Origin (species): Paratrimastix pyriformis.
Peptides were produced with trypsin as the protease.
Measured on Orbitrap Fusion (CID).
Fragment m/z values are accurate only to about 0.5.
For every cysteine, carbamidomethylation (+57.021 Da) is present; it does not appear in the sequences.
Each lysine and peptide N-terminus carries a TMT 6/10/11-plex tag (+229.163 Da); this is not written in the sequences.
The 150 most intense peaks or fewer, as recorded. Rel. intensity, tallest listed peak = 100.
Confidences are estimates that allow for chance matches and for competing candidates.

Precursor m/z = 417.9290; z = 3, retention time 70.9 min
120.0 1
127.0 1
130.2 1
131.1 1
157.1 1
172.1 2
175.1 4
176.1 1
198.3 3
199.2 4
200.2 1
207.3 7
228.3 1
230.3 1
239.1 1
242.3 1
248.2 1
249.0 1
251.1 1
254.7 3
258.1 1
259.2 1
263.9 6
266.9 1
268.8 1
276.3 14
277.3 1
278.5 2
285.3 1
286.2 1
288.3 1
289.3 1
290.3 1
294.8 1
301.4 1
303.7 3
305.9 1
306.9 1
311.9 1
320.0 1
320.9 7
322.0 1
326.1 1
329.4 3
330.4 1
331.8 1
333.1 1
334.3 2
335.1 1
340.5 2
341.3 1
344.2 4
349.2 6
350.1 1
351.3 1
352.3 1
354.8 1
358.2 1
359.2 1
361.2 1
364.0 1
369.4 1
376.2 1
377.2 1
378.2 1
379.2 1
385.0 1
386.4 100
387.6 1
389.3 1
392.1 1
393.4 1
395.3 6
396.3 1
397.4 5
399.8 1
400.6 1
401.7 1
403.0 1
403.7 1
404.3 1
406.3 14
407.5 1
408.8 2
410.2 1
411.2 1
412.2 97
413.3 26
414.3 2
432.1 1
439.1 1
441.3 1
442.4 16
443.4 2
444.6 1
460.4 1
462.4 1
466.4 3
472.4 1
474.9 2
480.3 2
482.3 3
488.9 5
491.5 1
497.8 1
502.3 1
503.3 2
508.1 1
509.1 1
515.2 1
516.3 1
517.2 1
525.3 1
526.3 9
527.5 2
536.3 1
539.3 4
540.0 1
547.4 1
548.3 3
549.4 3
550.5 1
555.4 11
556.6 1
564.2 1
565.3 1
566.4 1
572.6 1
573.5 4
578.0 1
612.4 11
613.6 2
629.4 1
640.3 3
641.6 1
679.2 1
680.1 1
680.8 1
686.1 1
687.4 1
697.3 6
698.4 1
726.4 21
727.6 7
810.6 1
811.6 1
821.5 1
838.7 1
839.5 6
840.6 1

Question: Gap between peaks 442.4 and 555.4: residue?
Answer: The two peaks differ by 113.0; this matches leucine or isoleucine (L/I), residue mass 113.1.

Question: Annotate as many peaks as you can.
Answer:
y1	175.1
y4-H2O 2+	254.7
y2	276.3
y5 2+	320.9
y6 2+	349.2
prec-H2O 3+	412.2
b2	442.4
b2 isotope	443.4
b7 2+	488.9
y4	526.3
y4 isotope	527.5
b8 2+	539.3
b3	555.4
b3 isotope	556.6
b4	612.4
b4 isotope	613.6
y5	640.3
y6	697.3
y6 isotope	698.4
b5	726.4
b6	839.5
b6 isotope	840.6

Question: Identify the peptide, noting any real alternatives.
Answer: VLLGNLHTR
Match confidence: confident

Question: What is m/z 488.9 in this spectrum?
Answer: The ion observed at m/z 488.9 is b7 2+. It represents the first 7 residues (VLLGNLH), charge 2+.

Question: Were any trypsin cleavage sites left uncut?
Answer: Missed sites: 0.

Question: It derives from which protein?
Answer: Uncharacterized protein (PAPYR_2284, A0ABQ8USD0), residues 810 to 818.

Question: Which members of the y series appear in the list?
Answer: y1, y2, y4, y5 and y6.